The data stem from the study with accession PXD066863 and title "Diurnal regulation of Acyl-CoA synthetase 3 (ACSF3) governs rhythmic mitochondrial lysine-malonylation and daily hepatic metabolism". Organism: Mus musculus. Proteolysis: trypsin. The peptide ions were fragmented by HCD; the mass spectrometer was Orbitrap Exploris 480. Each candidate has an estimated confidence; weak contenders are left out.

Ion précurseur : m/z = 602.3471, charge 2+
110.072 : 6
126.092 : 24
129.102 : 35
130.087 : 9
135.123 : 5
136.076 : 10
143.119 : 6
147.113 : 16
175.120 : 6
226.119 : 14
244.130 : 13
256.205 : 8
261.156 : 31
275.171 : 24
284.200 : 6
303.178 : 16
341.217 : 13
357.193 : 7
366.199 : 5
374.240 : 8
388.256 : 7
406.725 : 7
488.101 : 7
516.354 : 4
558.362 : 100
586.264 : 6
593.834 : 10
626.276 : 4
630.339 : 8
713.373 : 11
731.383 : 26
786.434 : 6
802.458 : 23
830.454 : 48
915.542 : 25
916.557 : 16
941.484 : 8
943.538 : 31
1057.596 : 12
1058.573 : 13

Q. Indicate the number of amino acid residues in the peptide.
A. Number of residues: 11.

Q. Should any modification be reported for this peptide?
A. No, there is none to report.

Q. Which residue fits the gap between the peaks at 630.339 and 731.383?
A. Subtraction gives 101.044, which matches the residue mass of threonine (T) (101.048).

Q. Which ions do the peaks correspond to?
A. 830.454: b8, 129.102: y1-H2O, 261.156: y2, 943.538: b9, 731.383: b7, 915.542: a9, 802.458: a8, 147.113: y1, 244.130: y2-NH3, 713.373: b7-H2O, 136.076: imm. Y, 593.834: parent-NH3^2, 130.087: y1-NH3, 630.339: b6, 374.240: y3, 406.725: b8-H2O^2, 357.193: b7-H2O^2, 366.199: b7^2

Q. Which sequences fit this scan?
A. RVPGGYTVINK
ID confidence: 0.99
Not ruled out: -